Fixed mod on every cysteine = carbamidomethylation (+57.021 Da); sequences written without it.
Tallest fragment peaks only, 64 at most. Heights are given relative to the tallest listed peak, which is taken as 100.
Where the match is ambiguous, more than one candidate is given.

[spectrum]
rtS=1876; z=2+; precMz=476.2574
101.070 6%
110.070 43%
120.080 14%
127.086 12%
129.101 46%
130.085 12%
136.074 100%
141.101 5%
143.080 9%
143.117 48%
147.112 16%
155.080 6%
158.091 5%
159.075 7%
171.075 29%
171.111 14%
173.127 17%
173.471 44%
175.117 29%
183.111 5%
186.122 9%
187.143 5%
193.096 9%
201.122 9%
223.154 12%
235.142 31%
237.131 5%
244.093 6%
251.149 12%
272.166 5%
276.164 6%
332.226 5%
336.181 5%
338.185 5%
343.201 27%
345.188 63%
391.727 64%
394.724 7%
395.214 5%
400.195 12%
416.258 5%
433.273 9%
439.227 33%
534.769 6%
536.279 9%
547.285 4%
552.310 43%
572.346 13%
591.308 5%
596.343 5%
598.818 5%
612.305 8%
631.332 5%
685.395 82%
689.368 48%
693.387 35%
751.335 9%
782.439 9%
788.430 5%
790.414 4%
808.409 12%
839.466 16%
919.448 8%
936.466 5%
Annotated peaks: {"175.117": "y(1)", "439.227": "y(3)", "552.310": "y(4)", "689.368": "y(5)", "345.188": "y(5)^2", "788.430": "y(6)", "394.724": "y(6)^2", "400.195": "b(3)", "158.091": "y(1)-NH3", "336.181": "y(5)-H2O^2", "235.142": "a(2)", "110.070": "immonium H", "136.074": "immonium Y"}
Best candidate: YVHLTYR [confident, 99%]
Formula: C45H66N12O11 | Theoretical neutral mass: 950.4974 Da | Explained intensity: 37% | Bond coverage: 5 of 6 | Protein match: Rho GDP-dissociation inhibitor 2-like isoform X2 (ROHU_005694, A0A498N0Q6) | Neutral mass: 950.500 Da
Likely co-fragmented peptide: AVTGYQDPYTGKK, charge 3, m/z 476.58; its peaks: y(1) 147.112, b(2) 171.111, y(3) 332.226, y(4) 433.273, y(6) 693.387, y(7) 808.409, y(8) 936.466

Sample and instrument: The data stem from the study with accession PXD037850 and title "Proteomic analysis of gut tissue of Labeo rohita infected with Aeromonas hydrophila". The sample was obtained from Labeo rohita. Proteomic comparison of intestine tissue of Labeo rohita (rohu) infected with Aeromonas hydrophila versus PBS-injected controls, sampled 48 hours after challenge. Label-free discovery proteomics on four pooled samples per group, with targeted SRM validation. Sample details: material: intestine tissue; treatment: vehicle (PBS injection); time: 48 hours post infection. Proteins were proteolysed with trypsin. Instrument: Orbitrap Fusion (fragmentation by HCD).